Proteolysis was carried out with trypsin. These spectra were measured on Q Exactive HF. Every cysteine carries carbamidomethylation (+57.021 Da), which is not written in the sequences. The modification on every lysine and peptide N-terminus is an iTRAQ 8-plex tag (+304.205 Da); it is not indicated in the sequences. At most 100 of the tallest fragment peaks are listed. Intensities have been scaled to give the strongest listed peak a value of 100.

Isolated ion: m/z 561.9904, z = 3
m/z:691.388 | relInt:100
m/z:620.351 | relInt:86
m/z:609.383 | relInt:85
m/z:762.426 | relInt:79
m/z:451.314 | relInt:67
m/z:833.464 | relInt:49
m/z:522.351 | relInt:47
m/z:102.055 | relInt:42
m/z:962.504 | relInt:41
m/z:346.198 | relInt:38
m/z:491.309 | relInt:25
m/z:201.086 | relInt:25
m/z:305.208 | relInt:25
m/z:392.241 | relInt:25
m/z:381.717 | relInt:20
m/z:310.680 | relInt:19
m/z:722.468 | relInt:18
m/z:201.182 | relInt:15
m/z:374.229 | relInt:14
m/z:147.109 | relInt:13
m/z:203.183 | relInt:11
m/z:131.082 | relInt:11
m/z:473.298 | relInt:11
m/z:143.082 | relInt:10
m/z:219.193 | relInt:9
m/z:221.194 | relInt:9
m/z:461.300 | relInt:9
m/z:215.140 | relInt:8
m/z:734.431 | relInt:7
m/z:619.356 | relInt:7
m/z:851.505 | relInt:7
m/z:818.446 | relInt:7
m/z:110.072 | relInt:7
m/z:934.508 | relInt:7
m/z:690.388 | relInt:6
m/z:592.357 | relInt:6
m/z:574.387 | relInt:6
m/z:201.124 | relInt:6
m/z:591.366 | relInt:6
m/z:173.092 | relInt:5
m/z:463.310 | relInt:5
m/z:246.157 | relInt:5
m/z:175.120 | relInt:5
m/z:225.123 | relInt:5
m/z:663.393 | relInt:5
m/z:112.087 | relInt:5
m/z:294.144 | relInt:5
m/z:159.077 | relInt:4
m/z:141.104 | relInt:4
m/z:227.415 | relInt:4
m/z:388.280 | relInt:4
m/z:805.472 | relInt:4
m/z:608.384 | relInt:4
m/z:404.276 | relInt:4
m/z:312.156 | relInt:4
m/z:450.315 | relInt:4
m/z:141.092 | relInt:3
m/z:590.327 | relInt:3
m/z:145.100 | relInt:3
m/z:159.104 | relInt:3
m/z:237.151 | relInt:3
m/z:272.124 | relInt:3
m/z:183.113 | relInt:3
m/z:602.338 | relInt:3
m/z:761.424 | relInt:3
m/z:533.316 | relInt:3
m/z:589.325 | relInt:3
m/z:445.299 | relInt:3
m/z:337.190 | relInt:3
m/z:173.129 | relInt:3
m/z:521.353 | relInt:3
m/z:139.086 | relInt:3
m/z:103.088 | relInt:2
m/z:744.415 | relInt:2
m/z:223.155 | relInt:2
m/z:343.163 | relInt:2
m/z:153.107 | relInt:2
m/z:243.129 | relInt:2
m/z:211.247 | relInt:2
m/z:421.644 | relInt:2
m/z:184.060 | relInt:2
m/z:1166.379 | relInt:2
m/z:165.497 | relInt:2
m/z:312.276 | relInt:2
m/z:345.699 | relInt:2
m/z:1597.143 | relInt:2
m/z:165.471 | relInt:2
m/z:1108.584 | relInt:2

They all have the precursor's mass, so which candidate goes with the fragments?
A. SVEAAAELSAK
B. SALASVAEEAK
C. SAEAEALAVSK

Candidate A. Matched b and y ions per candidate: 12 for A, 4 for B and 2 for C.

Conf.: near certain
Fragment annotation:
y1 451.314
y2 522.351
y3 609.383
y4 722.468
y5 851.505
b1 392.241
b2 491.309
b3 620.351
b4 691.388
b5 762.426
b6 833.464
b7 962.504
y3-H2O 591.366
b2-H2O 473.298
b3-H2O 602.338
b5-H2O 744.415
a2 463.310
a3 592.357
a4 663.393
a5 734.431
a6 805.472
a7 934.508
int. SA-CO 131.082
int. AA 143.082
int. SA 159.077
int. EA-CO 173.092
int. LS-H2O 183.113
int. EA 201.086
int. LS 201.124
int. EAA 272.124
immonium E 102.055
whole tag 305.208